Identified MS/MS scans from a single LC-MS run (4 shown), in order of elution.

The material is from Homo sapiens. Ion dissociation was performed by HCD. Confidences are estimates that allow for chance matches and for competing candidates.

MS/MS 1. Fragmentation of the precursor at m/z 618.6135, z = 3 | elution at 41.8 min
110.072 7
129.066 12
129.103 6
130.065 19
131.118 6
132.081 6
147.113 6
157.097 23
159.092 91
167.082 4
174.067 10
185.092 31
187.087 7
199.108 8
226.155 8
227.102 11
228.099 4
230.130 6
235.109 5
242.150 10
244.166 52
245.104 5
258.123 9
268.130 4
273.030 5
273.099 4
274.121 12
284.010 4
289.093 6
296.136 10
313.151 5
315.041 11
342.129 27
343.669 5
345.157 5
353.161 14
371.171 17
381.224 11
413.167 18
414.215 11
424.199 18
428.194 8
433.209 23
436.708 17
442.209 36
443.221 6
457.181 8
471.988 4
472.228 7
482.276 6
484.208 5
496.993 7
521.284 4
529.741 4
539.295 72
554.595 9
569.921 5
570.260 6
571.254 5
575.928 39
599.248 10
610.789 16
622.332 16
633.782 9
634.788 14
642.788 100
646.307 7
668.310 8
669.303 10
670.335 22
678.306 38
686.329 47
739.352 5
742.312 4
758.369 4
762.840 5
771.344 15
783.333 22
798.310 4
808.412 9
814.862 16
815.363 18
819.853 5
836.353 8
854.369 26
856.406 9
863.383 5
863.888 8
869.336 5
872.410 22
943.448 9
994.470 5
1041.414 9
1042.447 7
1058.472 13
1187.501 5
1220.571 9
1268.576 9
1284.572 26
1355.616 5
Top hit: GAPSWAPEDAWM(ox)GTHPK
Chance of being right: 99%
Modifications: oxidation on M12
Molecular formula: C83H116N22O25S
Intensity explained: 75%
Protein: tRNA-splicing endonuclease subunit Sen15 (TSEN15, Q8WW01)
Taxon: Homo sapiens
Residues the ladder does not order: G1-A2, P7-E8
Explained peaks:
- 110.072: imm(H)
- 129.066: b(2)
- 129.103: y(1)-H2O
- 147.113: y(1)
- 157.097: int PS-CO
- 159.092: imm(W)
- 167.082: int PS-H2O
- 185.092: int PS
- 199.108: int PE-CO
- 226.155: y(2)-H2O
- 227.102: int PE
- 230.130: int WA-CO
- 244.166: y(2)
- 258.123: int WA
- 274.121: int SW
- 296.136: int GTH
- 313.151: b(4)
- 342.129: int PED
- 343.669: y(6)(2+)
- 345.157: int SWA
- 353.161: int PSW-H2O
- 371.171: int PSW
- 381.224: y(3)
- 413.167: int APED
- 428.194: y(7)-NH3(2+)
- 436.708: y(7)(2+)
- 442.209: int APSW
- 472.228: y(8)(2+)
- 482.276: y(4)
- 521.284: y(5)-H2O
- 529.741: y(9)(2+)
- 539.295: y(5)
- 575.928: y(15)(3+)
- 599.248: int PEDAW
- 610.789: y(11)-CH4SO(2+)
- 622.332: y(6)-CH4SO
- 633.782: y(11)-H2O(2+)
- 642.788: y(11)(2+)
- 646.307: y(12)-CH4SO(2+)
- 668.310: int PSWAPE
- 669.303: y(6)-NH3
- 678.306: y(12)(2+)
- 686.329: y(6)
- 739.352: y(13)-CH4SO(2+)
- 762.840: y(13)-NH3(2+)
- 771.344: y(13)(2+)
- 808.412: y(7)-CH4SO
- 814.862: y(14)(2+)
- 815.363: y(14)(2+)+i
- 854.369: b(16)(2+)
- 863.383: y(15)(2+)
- 863.888: y(15)(2+)+i
- 872.410: y(7)
- 943.448: y(8)
- 994.470: y(9)-CH4SO
- 1058.472: y(9)
- 1220.571: y(11)-CH4SO
- 1284.572: y(11)
- 1355.616: y(12)

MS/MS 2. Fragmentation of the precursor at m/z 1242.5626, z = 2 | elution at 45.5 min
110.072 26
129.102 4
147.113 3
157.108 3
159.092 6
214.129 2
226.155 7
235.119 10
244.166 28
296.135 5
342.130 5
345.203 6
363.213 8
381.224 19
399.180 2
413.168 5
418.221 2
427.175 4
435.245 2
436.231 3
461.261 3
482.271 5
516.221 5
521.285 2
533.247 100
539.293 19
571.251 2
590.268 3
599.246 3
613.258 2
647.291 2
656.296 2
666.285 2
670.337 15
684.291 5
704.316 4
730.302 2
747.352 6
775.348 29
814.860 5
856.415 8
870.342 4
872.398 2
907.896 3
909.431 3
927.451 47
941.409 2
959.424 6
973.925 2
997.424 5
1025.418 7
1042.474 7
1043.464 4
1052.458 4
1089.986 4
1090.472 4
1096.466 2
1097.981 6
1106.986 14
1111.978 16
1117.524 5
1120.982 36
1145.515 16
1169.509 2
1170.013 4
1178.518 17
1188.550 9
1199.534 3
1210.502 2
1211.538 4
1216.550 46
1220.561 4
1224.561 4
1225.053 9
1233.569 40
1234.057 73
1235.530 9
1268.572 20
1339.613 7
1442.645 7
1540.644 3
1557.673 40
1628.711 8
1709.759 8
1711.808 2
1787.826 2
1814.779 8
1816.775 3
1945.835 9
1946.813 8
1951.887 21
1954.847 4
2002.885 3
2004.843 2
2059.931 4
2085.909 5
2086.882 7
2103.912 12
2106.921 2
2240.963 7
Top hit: RGFGDGGGAPSWAPEDAWMGTHPK
Chance of being right: 99%
Modifications: none
Molecular formula: C110H154N32O33S
Intensity explained: 83%
Protein: tRNA-splicing endonuclease subunit Sen15 (TSEN15, Q8WW01)
Taxon: Homo sapiens
Residues the ladder does not order: R1-G2, F3-G4, P14-E15
Explained peaks:
- 110.072: imm(H)
- 129.102: y(1)-H2O
- 147.113: y(1)
- 159.092: imm(W)
- 214.129: b(2)
- 226.155: y(2)-H2O
- 235.119: int HP
- 244.166: y(2)
- 296.135: int GTH
- 342.130: int PED
- 363.213: y(3)-H2O
- 381.224: y(3)
- 413.168: int APED
- 418.221: b(4)
- 427.175: int MGTH
- 482.271: y(4)
- 516.221: b(5)-NH3
- 521.285: y(5)-H2O
- 533.247: b(5)
- 539.293: y(5)
- 590.268: b(6)
- 599.246: int PEDAW
- 647.291: b(7)
- 670.337: y(6)
- 704.316: b(8)
- 747.352: a(9)
- 775.348: b(9)
- 814.860: b(17)(2+)
- 856.415: y(7)
- 872.398: b(10)
- 907.896: b(18)(2+)
- 909.431: y(8)-H2O
- 927.451: y(8)
- 959.424: b(11)
- 1042.474: y(9)
- 1052.458: b(21)(2+)
- 1111.978: b(22)-H2O(2+)
- 1117.524: a(12)
- 1120.982: b(22)(2+)
- 1145.515: b(12)
- 1169.509: b(23)(2+)
- 1170.013: b(23)(2+)+i
- 1188.550: a(13)
- 1199.534: b(13)-NH3
- 1216.550: b(13)
- 1233.569: precursor-H2O(2+)
- 1234.057: precursor-NH3(2+)
- 1268.572: y(11)
- 1339.613: y(12)
- 1442.645: b(15)
- 1540.644: b(16)-NH3
- 1557.673: b(16)
- 1628.711: b(17)
- 1709.759: y(15)
- 1814.779: b(18)
- 1945.835: b(19)
- 1951.887: y(19)
- 2085.909: b(21)-H2O
- 2086.882: b(21)-NH3
- 2103.912: b(21)
- 2106.921: y(21)-NH3
- 2240.963: b(22)

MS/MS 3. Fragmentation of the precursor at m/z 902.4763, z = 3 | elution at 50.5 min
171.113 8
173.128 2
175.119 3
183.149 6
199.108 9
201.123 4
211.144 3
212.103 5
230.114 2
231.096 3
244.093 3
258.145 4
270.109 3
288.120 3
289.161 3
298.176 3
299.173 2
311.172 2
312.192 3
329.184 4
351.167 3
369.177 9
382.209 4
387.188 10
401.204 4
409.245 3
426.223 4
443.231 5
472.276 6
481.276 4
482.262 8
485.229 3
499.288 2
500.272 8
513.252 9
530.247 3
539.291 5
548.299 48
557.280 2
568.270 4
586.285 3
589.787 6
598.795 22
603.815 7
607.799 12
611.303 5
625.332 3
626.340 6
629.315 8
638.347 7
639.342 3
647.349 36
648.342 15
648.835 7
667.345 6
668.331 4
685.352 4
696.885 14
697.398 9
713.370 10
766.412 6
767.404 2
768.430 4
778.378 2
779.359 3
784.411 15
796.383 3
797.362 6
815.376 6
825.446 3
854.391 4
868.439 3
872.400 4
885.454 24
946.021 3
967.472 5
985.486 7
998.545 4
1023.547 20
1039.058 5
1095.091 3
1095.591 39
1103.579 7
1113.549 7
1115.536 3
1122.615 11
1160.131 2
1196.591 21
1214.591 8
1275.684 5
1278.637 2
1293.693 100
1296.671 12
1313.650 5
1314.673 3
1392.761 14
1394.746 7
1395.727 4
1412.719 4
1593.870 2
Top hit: VGTEIEGEGLQTVVPTPITASLSHNR
Chance of being right: 99%
Modifications: none
Molecular formula: C116H193N33O41
Intensity explained: 73%
Protein: tRNA-splicing endonuclease subunit Sen15 (TSEN15, Q8WW01)
Taxon: Homo sapiens
Residues the ladder does not order: V1-T3, G7-E8, P15-T16
Explained peaks:
- 171.113: int GL
- 173.128: int TV-CO
- 175.119: y(1)
- 183.149: int PI-CO
- 199.108: int PT
- 201.123: int TV
- 211.144: int PI
- 212.103: int QT-H2O
- 230.114: int QT
- 231.096: int TE
- 244.093: int GEG
- 258.145: b(3)
- 270.109: int GTE-H2O
- 288.120: int GTE
- 289.161: y(2)
- 298.176: int VPT
- 299.173: int GLQ
- 311.172: int QTV-H2O
- 312.192: int TPI
- 329.184: int QTV
- 369.177: b(4)-H2O
- 387.188: b(4)
- 401.204: int GTEI
- 409.245: int PTPI
- 426.223: y(3)
- 443.231: y(8)(2+)
- 472.276: a(5)
- 482.262: b(5)-H2O
- 500.272: b(5)
- 513.252: y(4)
- 539.291: y(10)-H2O(2+)
- 548.299: y(10)(2+)
- 611.303: b(6)-H2O
- 626.340: y(5)
- 629.315: b(6)
- 638.347: y(12)-H2O(2+)
- 647.349: y(12)(2+)
- 668.331: b(7)-H2O
- 696.885: y(13)(2+)
- 713.370: y(6)
- 784.411: y(7)
- 797.362: b(8)-H2O
- 815.376: b(8)
- 854.391: b(9)-H2O
- 872.400: b(9)
- 885.454: y(8)
- 946.021: y(18)(2+)
- 967.472: b(10)-H2O
- 985.486: b(10)
- 998.545: y(9)
- 1039.058: y(20)(2+)
- 1095.591: y(10)
- 1103.579: y(21)(2+)
- 1113.549: b(11)
- 1196.591: b(12)-H2O
- 1214.591: b(12)
- 1275.684: y(12)-H2O
- 1293.693: y(12)
- 1313.650: b(13)
- 1392.761: y(13)
- 1412.719: b(14)

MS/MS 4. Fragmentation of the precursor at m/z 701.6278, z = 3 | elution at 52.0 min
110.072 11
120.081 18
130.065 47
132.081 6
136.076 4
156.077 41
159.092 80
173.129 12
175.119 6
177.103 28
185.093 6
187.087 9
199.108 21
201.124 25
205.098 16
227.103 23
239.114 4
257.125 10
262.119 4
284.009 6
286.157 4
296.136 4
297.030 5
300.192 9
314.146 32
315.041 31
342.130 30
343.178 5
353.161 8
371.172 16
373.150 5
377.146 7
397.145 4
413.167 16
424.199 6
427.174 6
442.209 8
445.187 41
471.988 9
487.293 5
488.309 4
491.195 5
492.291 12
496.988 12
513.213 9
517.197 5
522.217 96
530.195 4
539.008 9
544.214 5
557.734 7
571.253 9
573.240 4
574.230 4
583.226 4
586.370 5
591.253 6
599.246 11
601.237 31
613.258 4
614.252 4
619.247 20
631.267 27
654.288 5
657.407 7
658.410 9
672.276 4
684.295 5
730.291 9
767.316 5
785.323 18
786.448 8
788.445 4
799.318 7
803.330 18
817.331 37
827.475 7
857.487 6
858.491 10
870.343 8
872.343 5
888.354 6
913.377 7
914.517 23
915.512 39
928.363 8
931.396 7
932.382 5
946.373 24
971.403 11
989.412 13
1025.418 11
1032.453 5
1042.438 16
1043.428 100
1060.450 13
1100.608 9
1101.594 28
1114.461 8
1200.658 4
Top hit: GFGDGGGAPSWAPEDAWMGTH
Chance of being right: 99%
Modifications: none
Molecular formula: C93H123N25O30S
Intensity explained: 67%
Protein: tRNA-splicing endonuclease subunit Sen15 (TSEN15, Q8WW01)
Taxon: Homo sapiens
Residues the ladder does not order: G1-F2, G7-A8, P9-S10, D15-A16
Explained peaks:
- 110.072: imm(H)
- 120.081: imm(F)
- 156.077: y(1)
- 159.092: imm(W)
- 177.103: a(2)
- 185.093: int PS
- 187.087: b(2)-H2O
- 199.108: int PE-CO
- 205.098: b(2)
- 227.103: int PE
- 239.114: y(2)-H2O
- 257.125: y(2)
- 262.119: b(3)
- 296.136: y(3)-H2O
- 314.146: y(3)
- 342.130: int PED
- 353.161: int PSW-H2O
- 371.172: int PSW
- 373.150: int DAW
- 377.146: b(4)
- 413.167: int APED
- 427.174: y(4)-H2O
- 442.209: int APSW
- 445.187: y(4)
- 491.195: b(6)
- 513.213: y(9)-H2O(2+)
- 522.217: y(9)(2+)
- 530.195: b(7)-H2O
- 557.734: y(10)(2+)
- 591.253: a(8)
- 599.246: int PEDAW
- 601.237: b(8)-H2O
- 613.258: y(5)-H2O
- 619.247: b(8)
- 631.267: y(5)
- 684.295: y(6)-H2O
- 730.291: int PEDAWM
- 785.323: b(10)-H2O
- 799.318: y(7)-H2O
- 803.330: b(10)
- 817.331: y(7)
- 928.363: y(8)-H2O
- 946.373: y(8)
- 971.403: b(11)-H2O
- 989.412: b(11)
- 1025.418: y(9)-H2O
- 1032.453: a(12)
- 1042.438: b(12)-H2O
- 1043.428: y(9)
- 1060.450: b(12)
- 1114.461: y(10)
Probable second peptide in the scan: SLVWGAEAVQALR, charge 2, m/z 700.39; its peaks: y(1) 175.119, b(2) 201.124, b(3) 300.192, y(5) 586.370, y(6) 657.407, y(7) 786.448, y(8) 857.487